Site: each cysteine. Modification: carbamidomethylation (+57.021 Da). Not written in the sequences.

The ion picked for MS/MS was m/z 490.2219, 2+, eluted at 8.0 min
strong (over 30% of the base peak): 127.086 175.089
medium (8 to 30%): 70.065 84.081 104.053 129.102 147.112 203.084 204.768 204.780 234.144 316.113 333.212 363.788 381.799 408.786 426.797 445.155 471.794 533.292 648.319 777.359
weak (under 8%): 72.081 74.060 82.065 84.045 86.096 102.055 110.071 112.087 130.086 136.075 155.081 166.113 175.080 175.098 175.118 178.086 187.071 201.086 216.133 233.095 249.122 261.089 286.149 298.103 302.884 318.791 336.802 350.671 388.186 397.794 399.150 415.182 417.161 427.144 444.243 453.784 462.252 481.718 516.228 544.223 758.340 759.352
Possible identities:
1. AMQ[Deamidated]DAEVSK: 99%
Formula: C39H66N10O17S; Monoisotopic mass: 978.4328 Da; Mass error: -3.6 ppm; Taxon: Mus musculus; Stretches of unproven order: A1-M2
Peak annotations:
175.089 → a2
234.144 → y2
777.359 → y7
203.084 → b2
316.113 → internal-Q[Deamidated]DA
648.319 → y6
104.053 → M immonium
333.212 → y3
445.155 → internal-Q[Deamidated]DAE
533.292 → y5
84.081 → K-NH3 immonium
147.112 → y1
129.102 → y1-H2O
759.352 → y7-H2O
102.055 → E immonium
72.081 → V immonium
462.252 → y4
84.045 → E-H2O immonium
130.086 → y1-NH3
216.133 → y2-H2O
444.243 → y4-H2O
415.182 → internal-DAEV

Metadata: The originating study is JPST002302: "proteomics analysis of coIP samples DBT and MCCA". The material is from Mus musculus. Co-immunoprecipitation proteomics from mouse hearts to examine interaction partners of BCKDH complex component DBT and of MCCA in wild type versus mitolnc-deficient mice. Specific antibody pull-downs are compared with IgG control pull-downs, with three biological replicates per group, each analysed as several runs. Experimental condition: genotype: wild type; treatment: anti-DBT antibody pull-down. Digestion protease: trypsin. For these measurements the instrument was Q Exactive and fragmentation was done by HCD.